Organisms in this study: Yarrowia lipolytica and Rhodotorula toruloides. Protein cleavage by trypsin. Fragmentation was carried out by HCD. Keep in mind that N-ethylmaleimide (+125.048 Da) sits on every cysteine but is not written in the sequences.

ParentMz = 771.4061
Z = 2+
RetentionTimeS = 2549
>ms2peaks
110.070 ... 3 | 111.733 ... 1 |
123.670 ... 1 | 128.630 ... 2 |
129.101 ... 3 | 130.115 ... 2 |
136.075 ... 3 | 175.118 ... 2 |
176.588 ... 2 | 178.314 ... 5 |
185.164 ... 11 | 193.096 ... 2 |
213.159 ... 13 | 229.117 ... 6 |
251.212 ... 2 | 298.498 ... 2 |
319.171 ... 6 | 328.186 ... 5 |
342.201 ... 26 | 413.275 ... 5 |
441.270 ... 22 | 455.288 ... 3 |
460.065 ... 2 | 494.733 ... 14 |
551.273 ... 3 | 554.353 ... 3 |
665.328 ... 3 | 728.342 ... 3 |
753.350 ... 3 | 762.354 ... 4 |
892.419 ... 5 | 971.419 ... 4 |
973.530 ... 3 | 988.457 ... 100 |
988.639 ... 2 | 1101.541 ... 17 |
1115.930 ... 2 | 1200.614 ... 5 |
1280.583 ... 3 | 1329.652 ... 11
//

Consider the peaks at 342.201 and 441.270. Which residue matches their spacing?
Gap 99.069: valine (V), residue mass 99.068.

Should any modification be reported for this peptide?
Negative.

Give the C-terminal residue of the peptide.
It is arginine (R).

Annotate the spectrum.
{"175.118": "y1", "728.342": "y6", "988.457": "y8", "494.733": "y8(2+)", "1101.541": "y9", "551.273": "y9(2+)", "1200.614": "y10", "1329.652": "y11", "665.328": "y11(2+)", "213.159": "b2", "342.201": "b3", "441.270": "b4", "554.353": "b5", "185.164": "a2", "413.275": "a4", "229.117": "int VE", "328.186": "int VEV", "110.070": "imm. H", "136.075": "imm. Y"}

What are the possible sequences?
IVEVIPYNHNTSR (very high, 99%)

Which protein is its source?
cytochrome-b5 reductase (Rt10032_c11g4381, A0A511KLK8, Rhodotorula toruloides), residues 115 to 127; it is shared, with other genes numbering 2.

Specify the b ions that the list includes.
b2, b3, b4 and b5.

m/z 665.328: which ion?
Peak m/z 665.328 -> y11(2+): the last 11 residues (EVIPYNHNTSR), charge 2+.

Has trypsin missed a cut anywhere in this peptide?
Zero missed sites.